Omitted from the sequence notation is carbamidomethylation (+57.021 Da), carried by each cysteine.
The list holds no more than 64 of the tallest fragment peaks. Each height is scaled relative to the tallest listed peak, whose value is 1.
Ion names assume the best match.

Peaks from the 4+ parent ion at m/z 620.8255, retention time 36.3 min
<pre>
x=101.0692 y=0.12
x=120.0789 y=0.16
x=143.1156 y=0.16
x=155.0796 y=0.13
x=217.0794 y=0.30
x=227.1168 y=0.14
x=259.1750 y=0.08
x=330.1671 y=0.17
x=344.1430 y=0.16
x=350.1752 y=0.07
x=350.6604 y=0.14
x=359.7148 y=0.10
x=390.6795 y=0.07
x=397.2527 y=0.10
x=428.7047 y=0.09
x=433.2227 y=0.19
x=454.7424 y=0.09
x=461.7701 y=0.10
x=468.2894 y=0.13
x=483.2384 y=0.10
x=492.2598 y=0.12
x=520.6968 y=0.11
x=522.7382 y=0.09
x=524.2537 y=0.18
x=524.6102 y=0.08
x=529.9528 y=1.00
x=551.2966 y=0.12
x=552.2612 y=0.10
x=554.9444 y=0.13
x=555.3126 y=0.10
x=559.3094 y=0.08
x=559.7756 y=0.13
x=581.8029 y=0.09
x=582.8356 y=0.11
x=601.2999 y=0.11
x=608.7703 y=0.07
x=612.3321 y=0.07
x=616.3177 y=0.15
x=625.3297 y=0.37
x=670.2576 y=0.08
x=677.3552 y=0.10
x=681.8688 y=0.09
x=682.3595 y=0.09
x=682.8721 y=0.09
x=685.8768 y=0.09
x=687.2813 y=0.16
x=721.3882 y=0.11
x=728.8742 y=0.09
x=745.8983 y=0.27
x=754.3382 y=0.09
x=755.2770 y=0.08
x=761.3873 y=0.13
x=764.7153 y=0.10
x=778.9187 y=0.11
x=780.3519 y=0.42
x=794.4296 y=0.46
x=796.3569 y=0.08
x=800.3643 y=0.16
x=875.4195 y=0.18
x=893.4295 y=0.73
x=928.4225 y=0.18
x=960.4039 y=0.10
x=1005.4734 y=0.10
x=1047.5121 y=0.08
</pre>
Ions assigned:
143.1156 a2
155.0796 internal PG
217.0794 internal SE
330.1671 internal LSE
344.1430 internal LDD
359.7148 y6 2+
390.6795 b7 2+
397.2527 y3
468.2894 y4
524.2537 b10 2+
529.9528 y15 3+
559.7756 b11 2+
581.8029 y10 2+
616.3177 b12 2+
625.3297 y11 2+
681.8688 y12 2+
745.8983 y14 2+
780.3519 b7
794.4296 y15 2+
875.4195 b8-H2O
893.4295 b8
1047.5121 b10
Proposed sequence: AVEHLDDLPGALSELSDLHAHKL
Confidence: 90%
Competing matches: none
Chemical formula: C109H174N30O36
Mass error: +0.9 ppm
Bonds covered: 10 of 22
From protein: Hemoglobin subunit alpha (HBA, P01966)
Position in protein: 70-92
Neutral mass: 2479.273 Da
Cleavage: one end was not made by the enzyme

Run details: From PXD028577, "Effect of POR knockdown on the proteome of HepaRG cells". The origin of the sample is Homo sapiens. Sample details: strain: HepaRG; material: differentiated HepaRG cells. Digestion enzyme: trypsin. What were the spectra measured on? 6550 iFunnel Q-TOF LC/MS.